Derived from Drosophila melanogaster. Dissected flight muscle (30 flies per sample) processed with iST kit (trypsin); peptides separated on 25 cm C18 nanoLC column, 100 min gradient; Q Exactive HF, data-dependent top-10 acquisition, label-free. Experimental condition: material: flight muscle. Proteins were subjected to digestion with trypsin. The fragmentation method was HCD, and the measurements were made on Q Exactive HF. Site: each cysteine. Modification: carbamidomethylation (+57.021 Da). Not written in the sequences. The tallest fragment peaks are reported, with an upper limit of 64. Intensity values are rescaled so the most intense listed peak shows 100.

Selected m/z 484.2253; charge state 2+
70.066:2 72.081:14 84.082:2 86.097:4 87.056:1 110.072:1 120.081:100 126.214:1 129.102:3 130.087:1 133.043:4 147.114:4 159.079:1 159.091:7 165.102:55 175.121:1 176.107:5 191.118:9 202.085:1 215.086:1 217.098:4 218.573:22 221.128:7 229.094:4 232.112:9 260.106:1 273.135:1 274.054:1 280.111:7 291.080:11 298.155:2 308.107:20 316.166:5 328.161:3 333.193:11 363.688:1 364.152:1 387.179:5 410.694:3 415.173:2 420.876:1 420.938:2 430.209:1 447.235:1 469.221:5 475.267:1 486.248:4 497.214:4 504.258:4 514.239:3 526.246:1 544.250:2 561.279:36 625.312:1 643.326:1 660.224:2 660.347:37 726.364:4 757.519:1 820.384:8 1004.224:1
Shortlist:
#1 FCVGGNWK [99%]
Modified residues: only the fixed ones | Calculated monoisotopic mass: 966.4382 Da | Precursor error: -2.2 ppm | Protein: Triosephosphate isomerase (Tpi, P29613) | Position in protein: 5-12 | Neutral mass: 966.436 Da
Peak annotations:
y1 147.114
y2 333.193
y3 447.235
y4 504.258
y5 561.279
y6 660.347
y7 820.384
y7++ 410.694
b2 308.107
y1-H2O 129.102
y1-NH3 130.087
y2-NH3 316.166
y3-NH3 430.209
y4-H2O 486.248
y5-NH3 544.250
y6-NH3 643.326
a2 280.111
internal GGN 229.094
internal CV-CO 232.112
internal CV 260.106
internal VGGN 328.161
internal GGNW 415.173
imm. V 72.081
imm. K-NH3 84.082
imm. N 87.056
imm. F 120.081
imm. C(cam) 133.043
imm. W 159.091